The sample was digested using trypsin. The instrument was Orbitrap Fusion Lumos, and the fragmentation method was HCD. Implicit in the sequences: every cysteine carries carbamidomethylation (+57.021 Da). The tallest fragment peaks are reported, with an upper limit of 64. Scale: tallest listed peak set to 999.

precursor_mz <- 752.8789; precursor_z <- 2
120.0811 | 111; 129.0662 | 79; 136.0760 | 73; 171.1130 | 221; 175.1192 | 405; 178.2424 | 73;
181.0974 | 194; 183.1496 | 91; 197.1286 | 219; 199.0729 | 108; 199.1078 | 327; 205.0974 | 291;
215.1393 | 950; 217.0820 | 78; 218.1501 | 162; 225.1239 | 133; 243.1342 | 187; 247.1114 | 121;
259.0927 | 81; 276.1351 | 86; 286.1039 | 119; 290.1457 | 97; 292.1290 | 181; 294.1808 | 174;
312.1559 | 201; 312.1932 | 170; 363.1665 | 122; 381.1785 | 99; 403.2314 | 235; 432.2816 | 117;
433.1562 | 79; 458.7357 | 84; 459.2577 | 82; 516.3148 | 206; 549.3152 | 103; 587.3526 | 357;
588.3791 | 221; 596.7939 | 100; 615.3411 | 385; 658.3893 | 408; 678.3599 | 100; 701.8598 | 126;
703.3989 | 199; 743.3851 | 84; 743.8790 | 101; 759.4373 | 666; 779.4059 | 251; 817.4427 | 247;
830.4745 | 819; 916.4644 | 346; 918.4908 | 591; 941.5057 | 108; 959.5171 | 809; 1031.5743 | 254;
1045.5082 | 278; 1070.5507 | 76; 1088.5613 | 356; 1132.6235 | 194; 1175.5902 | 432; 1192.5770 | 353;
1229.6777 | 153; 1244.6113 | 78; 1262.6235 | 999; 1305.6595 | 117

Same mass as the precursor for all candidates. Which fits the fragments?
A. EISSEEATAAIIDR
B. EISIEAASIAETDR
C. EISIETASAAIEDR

Best fit: A

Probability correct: 0.99
Annotated peaks:
175.12: y1
290.15: y2
403.23: y3
516.31: y4
587.35: y5
658.39: y6
759.44: y7
830.47: y8
959.52: y9
1088.56: y10
1175.59: y11
1262.62: y12
243.13: b2
941.51: y9-H2O
1070.55: y10-H2O
1244.61: y12-H2O
225.12: b2-H2O
312.16: b3-H2O
215.14: a2
743.88: precursor-H2O^2+
199.07: int. SE-H2O
217.08: int. SE
259.09: int. EE
433.16: int. SSEE
Probable co-eluting peptide: TPIFEHTELFNR (2+), giving b2 199.11, b3 312.19, b4 459.26, y4 549.32, y5 678.36, y6 779.41, y7 916.46, y8 1045.51, y9 1192.58, y10 1305.66